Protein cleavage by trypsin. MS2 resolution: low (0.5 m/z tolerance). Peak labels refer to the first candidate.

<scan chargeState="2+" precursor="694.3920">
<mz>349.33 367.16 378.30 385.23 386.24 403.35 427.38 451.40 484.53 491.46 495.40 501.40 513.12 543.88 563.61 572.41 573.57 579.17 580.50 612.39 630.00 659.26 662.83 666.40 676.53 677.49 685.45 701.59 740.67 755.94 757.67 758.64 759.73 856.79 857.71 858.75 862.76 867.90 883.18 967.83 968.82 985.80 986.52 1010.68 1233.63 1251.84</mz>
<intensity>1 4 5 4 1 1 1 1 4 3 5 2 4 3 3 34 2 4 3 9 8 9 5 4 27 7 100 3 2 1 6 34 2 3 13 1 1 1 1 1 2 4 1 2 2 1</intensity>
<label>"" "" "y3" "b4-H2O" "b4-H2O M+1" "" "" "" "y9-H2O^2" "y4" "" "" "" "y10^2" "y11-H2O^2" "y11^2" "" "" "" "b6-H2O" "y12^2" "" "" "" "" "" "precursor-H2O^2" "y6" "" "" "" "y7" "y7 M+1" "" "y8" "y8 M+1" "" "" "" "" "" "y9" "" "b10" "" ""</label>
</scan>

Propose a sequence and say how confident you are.
EDGTQVGPIISK(+8)K(+8)
How sure: very strong
Competing matches: none found